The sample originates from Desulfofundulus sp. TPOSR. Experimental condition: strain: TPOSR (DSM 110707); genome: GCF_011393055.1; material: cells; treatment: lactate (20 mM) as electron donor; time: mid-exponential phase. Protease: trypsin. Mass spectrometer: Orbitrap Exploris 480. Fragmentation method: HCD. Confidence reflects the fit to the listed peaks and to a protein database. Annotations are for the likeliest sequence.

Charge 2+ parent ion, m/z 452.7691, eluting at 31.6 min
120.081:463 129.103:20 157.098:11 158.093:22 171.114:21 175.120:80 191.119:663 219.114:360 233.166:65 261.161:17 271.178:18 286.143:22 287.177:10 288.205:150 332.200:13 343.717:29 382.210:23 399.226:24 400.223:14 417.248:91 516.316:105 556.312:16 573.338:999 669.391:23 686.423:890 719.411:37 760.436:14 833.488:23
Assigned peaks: y1 175.120 | y2 288.205 | y3 417.248 | y4 516.316 | y5 573.338 | y6 686.423 | y6(2+) 343.717 | y7 833.488 | b2 219.114 | b3 332.200 | y1-NH3 158.093 | y2-NH3 271.178 | y3-NH3 400.223 | y5-NH3 556.312 | y6-NH3 669.391 | a2 191.119 | internal GV-CO 129.103 | internal GV 157.098 | internal LG 171.114 | internal FL-CO 233.166 | internal FL 261.161 | internal GVE 286.143 | internal LGVE 399.226 | Imm-F 120.081
Rank 1: AFLGVELR
Probability: 0.70
Next best: AFIGVELR, probability 0.30
The sequence fits with Ile and with Leu.